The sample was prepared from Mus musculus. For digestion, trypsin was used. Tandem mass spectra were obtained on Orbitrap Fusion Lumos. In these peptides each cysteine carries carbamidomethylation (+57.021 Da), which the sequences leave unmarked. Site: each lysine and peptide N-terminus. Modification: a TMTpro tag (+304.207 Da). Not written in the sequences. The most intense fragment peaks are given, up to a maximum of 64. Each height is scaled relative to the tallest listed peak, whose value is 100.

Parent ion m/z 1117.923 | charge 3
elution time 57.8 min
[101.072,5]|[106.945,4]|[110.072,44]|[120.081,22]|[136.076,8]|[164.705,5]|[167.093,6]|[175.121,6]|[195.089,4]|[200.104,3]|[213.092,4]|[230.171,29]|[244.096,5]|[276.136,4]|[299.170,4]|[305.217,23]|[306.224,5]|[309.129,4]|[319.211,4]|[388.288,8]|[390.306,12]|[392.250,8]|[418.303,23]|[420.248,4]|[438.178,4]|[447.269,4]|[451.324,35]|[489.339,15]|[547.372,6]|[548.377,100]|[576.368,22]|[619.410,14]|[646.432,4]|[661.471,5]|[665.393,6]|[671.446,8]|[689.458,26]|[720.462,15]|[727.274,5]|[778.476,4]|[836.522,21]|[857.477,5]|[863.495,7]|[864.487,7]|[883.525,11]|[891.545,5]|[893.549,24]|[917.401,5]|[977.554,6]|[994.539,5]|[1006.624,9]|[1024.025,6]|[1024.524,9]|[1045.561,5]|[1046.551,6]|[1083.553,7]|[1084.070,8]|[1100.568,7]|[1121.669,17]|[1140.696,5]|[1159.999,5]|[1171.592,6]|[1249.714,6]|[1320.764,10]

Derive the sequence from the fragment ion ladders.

Neutral mass 3350.747 Da (precursor m/z 1117.923, 3+).

y-ion ladder, read starting at the C-terminus, from H2O plus a proton (19.018):
y1 451.324: +432.306 = K(+304.21)
y2 548.377: +97.053 = P
y3 619.410: +71.033 = A
y4 720.462: +101.052 = T
y5 883.525: +163.063 = Y
Gap from the last y ion to MH+: 2468.23 = a stretch of undetermined residues

Reading from the N-terminal end, the b series starts at a proton (1.007):
b1 418.303: +417.296 = L/I with the terminal +304.21
b2 489.339: +71.036 = A
b3 576.368: +87.029 = S
b4 689.458: +113.090 = L/I
b5 836.522: +147.064 = F
b6 893.549: +57.027 = G
b7 1006.624: +113.075 = L/I
b8 1121.669: +115.045 = D
b9 1249.714: +128.045 = Q
b10 1320.764: +71.050 = A

The complement of y 883.525 lies 1148.47 from b 1320.764: a stretch of undetermined residues

Partial sequence: LASLFGLDQA[gap 1148.47]YTAPK. Leu and Ile weigh the same, so both are written L.

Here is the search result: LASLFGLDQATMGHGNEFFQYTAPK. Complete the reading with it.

TMGHGNEFFQ accounts for the 1148.47 gap (calc. 1148.471).
Peptide mass: 3350.725 Da (calculated).

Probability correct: 0.99
Annotated peaks: 451.324 = y1; 548.377 = y2; 619.410 = y3; 720.462 = y4; 883.525 = y5; 418.303 = b1; 489.339 = b2; 576.368 = b3; 689.458 = b4; 836.522 = b5; 893.549 = b6; 1006.624 = b7; 1121.669 = b8; 1249.714 = b9; 1320.764 = b10; 1024.025 = b17^2+; 671.446 = b4-H2O; 390.306 = a1; 167.093 = int. GH-CO; 195.089 = int. GH; 200.104 = int. QA; 244.096 = int. DQ; 276.136 = int. FQ; 438.178 = int. HGNE; 101.072 = imm(Q); 110.072 = imm(H); 120.081 = imm(F); 136.076 = imm(Y); 305.217 = tag ion; 1024.524 = b17^2+ isotope